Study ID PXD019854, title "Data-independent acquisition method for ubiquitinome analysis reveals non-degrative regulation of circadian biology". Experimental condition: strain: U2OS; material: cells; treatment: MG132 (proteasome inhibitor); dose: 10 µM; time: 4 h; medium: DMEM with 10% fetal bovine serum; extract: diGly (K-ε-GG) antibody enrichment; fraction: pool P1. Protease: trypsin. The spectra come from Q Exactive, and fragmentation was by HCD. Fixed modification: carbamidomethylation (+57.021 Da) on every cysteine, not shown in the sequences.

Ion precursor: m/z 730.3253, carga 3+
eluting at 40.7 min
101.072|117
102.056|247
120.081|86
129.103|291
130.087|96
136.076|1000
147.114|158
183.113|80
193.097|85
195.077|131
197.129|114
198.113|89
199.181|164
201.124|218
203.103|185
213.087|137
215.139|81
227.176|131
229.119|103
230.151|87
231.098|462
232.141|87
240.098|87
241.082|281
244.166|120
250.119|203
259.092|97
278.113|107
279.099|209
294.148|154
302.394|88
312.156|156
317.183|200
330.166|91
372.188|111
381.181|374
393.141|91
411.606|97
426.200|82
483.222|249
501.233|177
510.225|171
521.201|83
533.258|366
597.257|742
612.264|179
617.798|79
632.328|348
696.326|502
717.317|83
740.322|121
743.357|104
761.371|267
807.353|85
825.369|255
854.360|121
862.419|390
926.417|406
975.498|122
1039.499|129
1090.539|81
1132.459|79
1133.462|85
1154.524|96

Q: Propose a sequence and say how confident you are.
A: EEK[+114.0429]EQNYDLTEVSESM[+15.9949]K
Posterior probability: 99%

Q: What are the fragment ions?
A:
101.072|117 [imm Q]
102.056|247 [a1]
120.081|86 [?]
129.103|291 [y1-18]
130.087|96 [y1-17]
136.076|1000 [imm Y]
147.114|158 [y1]
183.113|80 [?]
193.097|85 [?]
195.077|131 [?]
197.129|114 [internal LT-18]
198.113|89 [?]
199.181|164 [?]
201.124|218 [internal DL-28]
203.103|185 [?]
213.087|137 [?]
215.139|81 [internal LT]
227.176|131 [?]
229.119|103 [internal DL]
230.151|87 [y2-64]
231.098|462 [a2]
232.141|87 [?]
240.098|87 [?]
241.082|281 [b2-18]
244.166|120 [?]
250.119|203 [internal NY-28]
259.092|97 [b2]
278.113|107 [internal NY]
279.099|209 [internal YD]
294.148|154 [y2]
302.394|88 [?]
312.156|156 [internal DLT-18]
317.183|200 [y3-64]
330.166|91 [internal DLT]
372.188|111 [internal EK[+114.0429]]
381.181|374 [y3]
393.141|91 [internal NYD]
411.606|97 [?]
426.200|82 [?]
483.222|249 [b3-18]
501.233|177 [b3]
510.225|171 [y4]
521.201|83 [internal QNYD]
533.258|366 [y5-64]
597.257|742 [y5]
612.264|179 [b4-18]
617.798|79 [?]
632.328|348 [y6-64]
696.326|502 [y6]
717.317|83 [?]
740.322|121 [b5-18]
743.357|104 [?]
761.371|267 [y7-64]
807.353|85 [y7-18]
825.369|255 [y7]
854.360|121 [b6-18]
862.419|390 [y8-64]
926.417|406 [y8]
975.498|122 [y9-64]
1039.499|129 [y9]
1090.539|81 [?]
1132.459|79 [b8-18]
1133.462|85 [b8-18 13C]
1154.524|96 [y10]

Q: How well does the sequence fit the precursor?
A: Calculation gives m/z 730.3232, hence an error of +2.9 ppm.

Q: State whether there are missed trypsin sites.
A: Zero.

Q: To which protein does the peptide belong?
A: Protein ecdysoneless homolog (ECD, O95905), residues 442 to 458.